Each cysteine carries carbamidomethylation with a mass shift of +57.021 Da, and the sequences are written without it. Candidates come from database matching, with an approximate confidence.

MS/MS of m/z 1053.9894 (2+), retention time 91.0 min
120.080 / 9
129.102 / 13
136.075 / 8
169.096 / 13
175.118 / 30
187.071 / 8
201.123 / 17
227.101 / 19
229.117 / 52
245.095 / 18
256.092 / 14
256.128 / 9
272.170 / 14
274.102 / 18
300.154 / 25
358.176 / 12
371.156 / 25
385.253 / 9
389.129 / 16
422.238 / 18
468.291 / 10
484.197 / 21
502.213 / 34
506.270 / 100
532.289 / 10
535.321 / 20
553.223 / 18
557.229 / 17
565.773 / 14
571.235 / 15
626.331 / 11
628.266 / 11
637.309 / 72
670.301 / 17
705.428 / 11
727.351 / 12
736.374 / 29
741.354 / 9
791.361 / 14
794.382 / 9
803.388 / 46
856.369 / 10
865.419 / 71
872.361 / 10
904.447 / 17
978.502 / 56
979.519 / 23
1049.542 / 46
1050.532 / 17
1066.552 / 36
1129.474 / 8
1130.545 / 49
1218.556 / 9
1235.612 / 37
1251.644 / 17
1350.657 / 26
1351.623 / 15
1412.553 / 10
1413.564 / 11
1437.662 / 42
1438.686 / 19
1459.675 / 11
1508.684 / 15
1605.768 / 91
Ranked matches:
  IDASDPASDWAIEVMPYAR 0.99
Molecular formula: C93H139N23O31S | Intensity explained: 63% | Backbone bonds with an ion: 13 of 18 | Observed mass: 2105.964 Da | Order not fixed by the main ion series: I1-D2, S4-D5, P6-A7, P16-A18
Peak annotations:
* 506.27 = y4
* 1605.77 = y14
* 637.31 = y5
* 865.42 = y7
* 978.50 = y8
* 229.12 = b2
* 803.39 = y14++
* 1049.54 = y9
* 1235.61 = y10
* 502.21 = b5
* 175.12 = y1
* 736.37 = y6
* 1350.66 = y11
* 300.15 = b3
* 371.16 = internal ASDP
* 484.20 = b5-H2O
* 274.10 = internal DAS
* 201.12 = a2
* 670.30 = b7
* 557.23 = internal PASDW
* 389.13 = internal DASD
* 256.09 = internal DAS-H2O
* 169.10 = internal PA
* 628.27 = internal PASDWA
* 872.36 = b9
* 256.13 = internal PAS
* 794.38 = y14-H2O++
* 1129.47 = b11
* 187.07 = internal DA
* 136.08 = imm. Y

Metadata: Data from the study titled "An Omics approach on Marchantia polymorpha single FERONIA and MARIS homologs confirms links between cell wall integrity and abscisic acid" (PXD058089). Sample species: Marchantia polymorpha. Sample details: run type: fraction series; material: thallus with rhizoids; pooled conditions: Tak-1, Tak-2, Mpfer-1, Mpmri-1; extract: strong cation exchange fractionation; fraction: SCX fraction 5. Enzymatic digestion was performed using trypsin. MS/MS on Q Exactive Plus, fragmentation by HCD.